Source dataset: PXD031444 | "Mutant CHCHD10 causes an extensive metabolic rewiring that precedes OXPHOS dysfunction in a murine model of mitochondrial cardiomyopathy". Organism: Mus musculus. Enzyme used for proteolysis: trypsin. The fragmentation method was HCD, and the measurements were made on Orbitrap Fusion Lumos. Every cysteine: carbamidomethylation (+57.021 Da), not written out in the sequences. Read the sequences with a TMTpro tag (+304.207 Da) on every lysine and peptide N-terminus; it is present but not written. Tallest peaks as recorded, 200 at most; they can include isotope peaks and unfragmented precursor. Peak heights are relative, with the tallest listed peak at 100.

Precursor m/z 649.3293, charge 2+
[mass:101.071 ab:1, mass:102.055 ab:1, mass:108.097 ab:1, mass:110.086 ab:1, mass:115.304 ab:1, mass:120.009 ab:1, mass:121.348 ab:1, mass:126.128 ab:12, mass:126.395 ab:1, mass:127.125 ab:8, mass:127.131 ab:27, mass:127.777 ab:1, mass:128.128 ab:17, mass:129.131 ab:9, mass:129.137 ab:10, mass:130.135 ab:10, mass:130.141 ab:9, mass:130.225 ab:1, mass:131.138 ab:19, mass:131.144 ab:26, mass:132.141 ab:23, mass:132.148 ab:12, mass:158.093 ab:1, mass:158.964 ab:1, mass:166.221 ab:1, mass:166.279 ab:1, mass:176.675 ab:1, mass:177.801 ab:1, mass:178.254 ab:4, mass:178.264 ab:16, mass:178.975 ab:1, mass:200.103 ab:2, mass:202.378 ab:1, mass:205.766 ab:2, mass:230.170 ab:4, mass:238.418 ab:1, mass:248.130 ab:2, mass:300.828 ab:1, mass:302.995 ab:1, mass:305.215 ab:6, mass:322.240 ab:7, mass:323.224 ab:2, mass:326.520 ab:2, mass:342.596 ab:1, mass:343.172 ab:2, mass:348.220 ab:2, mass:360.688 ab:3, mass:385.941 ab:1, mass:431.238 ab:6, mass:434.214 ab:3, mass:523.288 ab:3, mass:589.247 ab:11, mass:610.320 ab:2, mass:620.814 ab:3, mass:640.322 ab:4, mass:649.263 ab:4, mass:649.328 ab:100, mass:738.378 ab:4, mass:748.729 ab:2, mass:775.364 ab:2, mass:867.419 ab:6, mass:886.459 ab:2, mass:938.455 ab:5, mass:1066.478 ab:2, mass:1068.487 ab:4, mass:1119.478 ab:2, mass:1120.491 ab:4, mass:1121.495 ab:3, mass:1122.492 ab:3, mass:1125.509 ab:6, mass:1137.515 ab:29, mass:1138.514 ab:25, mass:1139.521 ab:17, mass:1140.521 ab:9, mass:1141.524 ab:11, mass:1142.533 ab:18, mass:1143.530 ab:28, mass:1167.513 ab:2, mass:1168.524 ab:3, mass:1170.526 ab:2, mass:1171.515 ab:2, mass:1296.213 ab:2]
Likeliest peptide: SMSQEAQRG [0.90]
Chemical formula: C45[13C]7H89N15[15N]2O19S | Monoisotopic mass: 1296.6417 Da | Mass error: +1.8 ppm | Bond coverage: 5 of 8 | Precursor neutral mass: 1296.644 Da
Annotation: 101.07 is imm Q; 102.06 is imm E; 126.13 is tag reporter; 127.13 is tag reporter; 127.13 is tag reporter; 128.13 is tag reporter; 129.13 is tag reporter; 129.14 is tag reporter; 130.14 is tag reporter; 130.14 is tag reporter; 131.14 is tag reporter; 131.14 is tag reporter; 132.14 is tag reporter; 132.15 is tag reporter; 305.22 is cleaved tag; 343.17 is y3-17; 431.24 is y4; 523.29 is b2; 610.32 is b3; 640.32 is p-18^2; 649.33 is p^2; 738.38 is b4; 775.36 is y7; 867.42 is b5; 938.46 is b6